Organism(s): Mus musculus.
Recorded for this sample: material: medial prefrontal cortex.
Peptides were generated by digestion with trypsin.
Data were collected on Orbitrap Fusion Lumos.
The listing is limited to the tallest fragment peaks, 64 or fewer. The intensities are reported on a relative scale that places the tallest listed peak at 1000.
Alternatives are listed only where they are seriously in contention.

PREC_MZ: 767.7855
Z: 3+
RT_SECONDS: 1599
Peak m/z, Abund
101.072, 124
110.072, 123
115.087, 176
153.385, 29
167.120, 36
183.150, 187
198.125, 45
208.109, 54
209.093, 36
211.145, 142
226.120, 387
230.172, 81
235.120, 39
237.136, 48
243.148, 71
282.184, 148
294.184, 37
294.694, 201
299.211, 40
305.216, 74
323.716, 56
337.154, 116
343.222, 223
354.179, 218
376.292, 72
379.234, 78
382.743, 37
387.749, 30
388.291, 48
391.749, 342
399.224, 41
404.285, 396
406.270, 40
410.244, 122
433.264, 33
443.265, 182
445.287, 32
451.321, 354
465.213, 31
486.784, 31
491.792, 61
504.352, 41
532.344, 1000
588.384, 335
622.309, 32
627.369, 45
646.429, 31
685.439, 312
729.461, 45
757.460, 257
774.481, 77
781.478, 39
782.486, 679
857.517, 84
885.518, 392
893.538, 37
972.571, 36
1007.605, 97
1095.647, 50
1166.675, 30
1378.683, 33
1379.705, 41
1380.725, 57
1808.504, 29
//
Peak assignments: 451.321 y1, 588.384 y2, 294.694 y2^2+, 685.439 y3, 343.222 y3^2+, 782.486 y4, 391.749 y4^2+, 1007.605 y6, 404.285 b1, 532.344 b2, 757.460 b4, 885.518 b5, 1095.647 b7, 376.292 a1, 504.352 a2, 729.461 a4, 857.517 a5, 183.150 internal PL-28, 198.125 internal QP-28, 211.145 internal PL, 226.120 internal QP, 235.120 internal PH, 282.184 internal PLA, 354.179 internal QPQ, 410.244 internal QPLA, 101.072 imm Q, 110.072 imm H, 305.216 tag ion
Best hit: [TMTpro]-VQPQQPLAQPQPPHK[TMTpro]
Confidence: secure
PTMs: a TMTpro tag on the N-terminus and a TMTpro tag on K15 | Elemental formula: C92[13C]14H171N25[15N]4O27 | Theoretical neutral mass: 2300.3250 Da | Precursor mass error: +4.2 ppm | Cleavages seen: 10 of 14 | Organism: Mus musculus